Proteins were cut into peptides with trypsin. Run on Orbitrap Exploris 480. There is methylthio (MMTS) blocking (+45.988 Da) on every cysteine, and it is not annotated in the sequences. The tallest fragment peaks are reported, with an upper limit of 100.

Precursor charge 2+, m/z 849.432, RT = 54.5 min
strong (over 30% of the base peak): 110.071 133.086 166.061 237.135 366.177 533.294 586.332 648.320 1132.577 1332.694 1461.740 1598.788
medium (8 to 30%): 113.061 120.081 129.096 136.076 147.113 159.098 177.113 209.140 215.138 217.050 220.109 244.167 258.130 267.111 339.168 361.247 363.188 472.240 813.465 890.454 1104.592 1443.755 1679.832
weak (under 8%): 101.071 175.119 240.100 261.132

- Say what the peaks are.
  * 147.113 = y1+ +K
* 363.188 = y3+ +SE
* 533.294 = y5+ +GL
* 648.320 = y6+ +N[+0.9840]
* 890.454 = y8+ +EI
* 1132.577 = y10+ +LE
* 1332.694 = y12+ +SI
* 1461.740 = y13+ +E
* 1598.788 = y14+ +H
* 237.135 = b2+ +VH
* 366.177 = b3+ +E
* 209.140 = a2+
* 267.111 = internal HE
* 110.071 = imm H

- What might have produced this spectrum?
  VHESILEEIN[+0.9840]GLSEK
Confidence in the match: confident
Lower-ranked matches: nothing close

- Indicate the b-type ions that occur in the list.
  b2 and b3.

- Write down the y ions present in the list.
  y1, y3, y5, y6, y8, y10, y12, y13 and y14.

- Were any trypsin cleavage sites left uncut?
  None.

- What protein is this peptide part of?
  COP1-interactive protein 1 (CIP1, F4JZY1), residues 1203 to 1217 (other genes whose proteins hold it: 4).